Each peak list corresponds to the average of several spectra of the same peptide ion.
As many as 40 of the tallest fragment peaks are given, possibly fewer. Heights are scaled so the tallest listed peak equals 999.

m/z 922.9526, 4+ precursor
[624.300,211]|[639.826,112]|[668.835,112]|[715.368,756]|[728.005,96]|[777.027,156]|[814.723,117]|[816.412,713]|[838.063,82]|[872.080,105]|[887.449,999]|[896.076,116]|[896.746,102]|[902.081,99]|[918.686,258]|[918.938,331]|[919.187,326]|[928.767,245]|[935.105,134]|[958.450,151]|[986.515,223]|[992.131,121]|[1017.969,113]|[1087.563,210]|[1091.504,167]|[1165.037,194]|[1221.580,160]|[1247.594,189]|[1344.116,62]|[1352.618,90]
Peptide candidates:
#1 KHTAPGVLSMANAGPNTN[+0.9840]GSQFFIC[+57.0215]TVATPWLDGK [leaning, 65%]
#2 KHTAPGVLSMANAGPN[+0.9840]TNGSQFFIC[+57.0215]TVATPWLDGK [doubtful, 10%]
#3 KHTAPGVLSMAN[+0.9840]AGPNTNGSQFFIC[+57.0215]TVATPWLDGK [doubtful, 5%]
#4 none of these [doubtful, 20%]
Localization is not certain.
Explained peaks under the best match: y11^2 = 624.300; b13^2 = 639.826; y6 = 715.368; b22^3 = 728.005; b23^3 = 777.027; b24^3 = 814.723; y7 = 816.412; y8 = 887.449; parent-NH3^4 = 918.686; parent-NH3^4 M+1 = 918.938; parent-NH3^4 M+2 = 919.187; b28^3 = 958.450; y9 = 986.515; b29^3 = 992.131; b21^2 = 1017.969; y10 = 1087.563; b22^2 = 1091.504; b23^2 = 1165.037; b24^2 = 1221.580; y11 = 1247.594

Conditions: The sample originates from Zea mays. How were the ions fragmented? By CID.